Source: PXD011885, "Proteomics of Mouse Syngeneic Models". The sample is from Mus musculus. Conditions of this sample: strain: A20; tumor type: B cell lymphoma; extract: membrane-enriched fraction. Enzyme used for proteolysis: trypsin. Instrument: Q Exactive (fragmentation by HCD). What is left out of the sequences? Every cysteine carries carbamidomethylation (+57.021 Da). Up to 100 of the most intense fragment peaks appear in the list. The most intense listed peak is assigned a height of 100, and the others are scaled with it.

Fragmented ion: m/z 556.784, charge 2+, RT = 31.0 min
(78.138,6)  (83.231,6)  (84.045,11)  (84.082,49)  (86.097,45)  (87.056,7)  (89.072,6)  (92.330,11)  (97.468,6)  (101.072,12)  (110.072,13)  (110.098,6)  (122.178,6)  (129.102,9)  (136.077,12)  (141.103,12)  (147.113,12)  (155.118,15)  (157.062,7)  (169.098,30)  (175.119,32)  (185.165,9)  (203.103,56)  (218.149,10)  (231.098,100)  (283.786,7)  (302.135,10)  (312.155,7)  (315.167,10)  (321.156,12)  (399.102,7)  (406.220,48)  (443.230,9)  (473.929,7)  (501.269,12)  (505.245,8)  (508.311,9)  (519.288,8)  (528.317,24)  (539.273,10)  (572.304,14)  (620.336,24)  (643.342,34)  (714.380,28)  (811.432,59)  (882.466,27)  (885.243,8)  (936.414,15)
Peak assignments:
mz,ion
147.11,y1 +K
218.15,y2 +A
501.27,y5 +GPE
572.30,y6 +A
643.34,y7 +A
714.38,y8 +A
811.43,y9 +P
406.22,y9++
882.47,y10 +A
231.10,b2 +TE
302.14,b3 +A
129.10,y1-H2O
203.10,a2
141.10,AP-CO internal
169.10,AP internal
84.05,immonium E-H2O
84.08,immonium K-NH3
Putative IDs:
1) TEAPAAAGPEAK [99%]
Calculated monoisotopic mass: 1111.5510 Da
Bond coverage: 8 of 11
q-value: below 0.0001
Protein match: Brain acid soluble protein 1 (Basp1, Q91XV3)
Residues: 148-159
Protein's organism: Mus musculus